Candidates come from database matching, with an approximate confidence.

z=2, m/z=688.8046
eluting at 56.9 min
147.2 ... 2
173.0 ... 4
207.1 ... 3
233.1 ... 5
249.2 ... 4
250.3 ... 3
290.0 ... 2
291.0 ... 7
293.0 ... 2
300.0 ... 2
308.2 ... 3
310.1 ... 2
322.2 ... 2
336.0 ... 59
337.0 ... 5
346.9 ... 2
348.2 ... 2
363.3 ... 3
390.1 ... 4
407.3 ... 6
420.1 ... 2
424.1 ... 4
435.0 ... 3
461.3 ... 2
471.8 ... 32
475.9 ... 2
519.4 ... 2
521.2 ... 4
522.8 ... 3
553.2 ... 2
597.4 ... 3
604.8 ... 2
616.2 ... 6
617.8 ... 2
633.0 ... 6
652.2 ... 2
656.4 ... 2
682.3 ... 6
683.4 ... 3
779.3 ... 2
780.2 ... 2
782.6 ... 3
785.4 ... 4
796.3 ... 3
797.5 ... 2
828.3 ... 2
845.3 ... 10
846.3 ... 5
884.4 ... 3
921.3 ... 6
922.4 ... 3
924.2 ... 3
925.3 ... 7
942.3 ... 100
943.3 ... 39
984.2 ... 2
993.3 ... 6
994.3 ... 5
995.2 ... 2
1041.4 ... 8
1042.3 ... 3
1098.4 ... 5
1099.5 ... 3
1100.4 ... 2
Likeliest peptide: DGYVPYEENYK (almost certain)
Mods: none
Error: +1.0 ppm
Share of listed intensity explained: 65%
From protein: Uncharacterized protein (HMPREF0389_00774, D6GPZ9)
Location: 78-88
Species: Filifactor alocis
Observed mass: 1375.595 Da
Annotation:
b_2+	173.0
y_2+	310.1
b_3+	336.0
y_3+	424.1
b_4+	435.0
y_7++	471.8
y_8++	521.2
y_4+	553.2
y_5+	682.3
y_5+ isotope	683.4
y_6-NH3+	828.3
y_6+	845.3
y_6+ isotope	846.3
y_7+	942.3
y_7+ isotope	943.3
y_8+	1041.4
y_8+ isotope	1042.3

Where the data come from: Organism: Filifactor alocis. Experimental condition: material: cells; medium: fastidious anaerobe agar; time: 3 days; extract: tryptic digest (PreOmics iST). Enzymatic digestion was performed using trypsin. The measurements used Orbitrap Fusion as the mass spectrometer and HCD for fragmentation. Fragment masses are of low resolution, good to about 0.5 m/z.